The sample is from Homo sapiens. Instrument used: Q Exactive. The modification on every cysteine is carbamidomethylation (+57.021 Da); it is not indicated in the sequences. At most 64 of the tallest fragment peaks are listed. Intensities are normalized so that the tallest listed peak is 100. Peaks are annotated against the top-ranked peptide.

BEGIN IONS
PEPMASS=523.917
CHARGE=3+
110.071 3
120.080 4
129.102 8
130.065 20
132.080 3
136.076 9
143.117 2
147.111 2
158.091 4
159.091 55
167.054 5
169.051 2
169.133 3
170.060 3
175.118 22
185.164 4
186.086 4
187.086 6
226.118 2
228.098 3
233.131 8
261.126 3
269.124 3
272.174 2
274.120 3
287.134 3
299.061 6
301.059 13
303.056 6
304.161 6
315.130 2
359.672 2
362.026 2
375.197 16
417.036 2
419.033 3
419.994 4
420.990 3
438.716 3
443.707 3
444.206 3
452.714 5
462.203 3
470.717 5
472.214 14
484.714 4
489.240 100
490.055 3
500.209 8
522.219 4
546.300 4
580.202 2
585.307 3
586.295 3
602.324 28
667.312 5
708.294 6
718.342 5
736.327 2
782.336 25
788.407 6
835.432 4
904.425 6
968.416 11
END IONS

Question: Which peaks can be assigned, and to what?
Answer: y1 at 175.118; y2 at 304.161; y3 at 375.197; y4 at 489.240; y5 at 602.324; y6 at 788.407; b2 at 261.126; b5 at 667.312; b6 at 782.336; b7 at 968.416; b7^2+ at 484.714; y1-NH3 at 158.091; y2-NH3 at 287.134; y4-NH3 at 472.214; y7-NH3^2+ at 443.707; b6-CH4SO at 718.342; b7-CH4SO at 904.425; a2 at 233.131; int NA at 186.086; int NAE at 315.130; int KDYD at 522.219; int DYDW at 580.202; immonium Y at 136.076; immonium W at 159.091; y7-NH3^2+ 13C at 444.206

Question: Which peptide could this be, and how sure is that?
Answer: M(+15.99)LKDYDWINAER (high)